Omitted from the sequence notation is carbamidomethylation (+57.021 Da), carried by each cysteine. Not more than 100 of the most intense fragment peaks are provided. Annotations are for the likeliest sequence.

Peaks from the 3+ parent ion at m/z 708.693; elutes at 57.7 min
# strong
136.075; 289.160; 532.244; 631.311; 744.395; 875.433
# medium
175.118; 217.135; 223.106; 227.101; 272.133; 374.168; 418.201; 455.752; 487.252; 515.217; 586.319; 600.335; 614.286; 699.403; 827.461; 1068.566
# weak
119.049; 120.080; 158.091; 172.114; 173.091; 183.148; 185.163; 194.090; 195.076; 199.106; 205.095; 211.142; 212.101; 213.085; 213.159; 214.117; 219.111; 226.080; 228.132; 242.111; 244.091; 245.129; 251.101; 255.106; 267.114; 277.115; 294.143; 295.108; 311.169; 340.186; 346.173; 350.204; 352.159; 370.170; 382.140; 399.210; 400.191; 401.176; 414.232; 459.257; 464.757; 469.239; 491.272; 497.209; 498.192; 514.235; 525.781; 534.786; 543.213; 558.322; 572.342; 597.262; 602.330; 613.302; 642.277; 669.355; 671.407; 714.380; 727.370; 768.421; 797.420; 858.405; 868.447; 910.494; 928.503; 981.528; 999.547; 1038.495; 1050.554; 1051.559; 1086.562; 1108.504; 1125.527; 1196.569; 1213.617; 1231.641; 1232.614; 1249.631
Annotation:
* 175.118 = y1+ +R
* 289.160 = y2+ +N
* 418.201 = y3+ +E
* 532.244 = y4+ +N
* 631.311 = y5+ +V
* 744.395 = y6+ +L
* 875.433 = y7+ +M
* 1038.495 = y8+ +Y
* 1125.527 = y9+ +S
* 1196.569 = y10+ +A
* 211.142 = b2+ +LP
* 340.186 = b3+ +E
* 487.252 = b4+ +F
* 600.335 = b5+ +I
* 699.403 = b6+ +V
* 827.461 = b7+ +Q
* 928.503 = b8+ +T
* 999.547 = b9+ +A
* 1249.631 = b11+ +SY
* 158.091 = y1-NH3+
* 272.133 = y2-NH3+
* 400.191 = y3-H2O+
* 401.176 = y3-NH3+
* 514.235 = y4-H2O+
* 515.217 = y4-NH3+
* 613.302 = y5-H2O+
* 614.286 = y5-NH3+
* 727.370 = y6-NH3+
* 858.405 = y7-NH3+
* 1108.504 = y9-NH3+
* 469.239 = b4-H2O+
* 910.494 = b8-H2O+
* 981.528 = b9-H2O+
* 1068.566 = b10-H2O+
* 1232.614 = b11-NH3+
* 183.148 = a2+
* 459.257 = a4+
* 572.342 = a5+
* 671.407 = a6+
* 173.091 = TA internal
* 185.163 = IV-CO internal
* 199.106 = PE-CO internal
* 213.159 = IV internal
* 214.117 = VN internal
* 217.135 = ML-CO internal
* 223.106 = SY-CO internal
* 226.080 = NE-H2O internal
* 227.101 = PE internal
* 228.132 = VQ internal
* 244.091 = NE internal
* 245.129 = ML internal
* 251.101 = SY internal
* 267.114 = YM-CO internal
* 277.115 = EF internal
* 295.108 = YM internal
* 374.168 = PEF internal
* 382.140 = SYM internal
* 586.319 = PEFIV internal
* 714.380 = PEFIVQ internal
* 120.080 = imm. F
* 136.075 = imm. Y
Candidates, best first:
1) LPEFIVQTASYMLVNENR (0.99)
Modified residues: none | Calculated mass: 2123.0721 Da | Explained intensity: 84% | Protein: Protein LDOC1 (LDOC1, O95751) | Location: 64-81 | Neutral mass: 2123.057 Da | Residues whose order the peaks leave open: L1-P2

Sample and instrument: The sample was taken from Homo sapiens. Digestion of the proteins employed trypsin. Ions fragmented via HCD.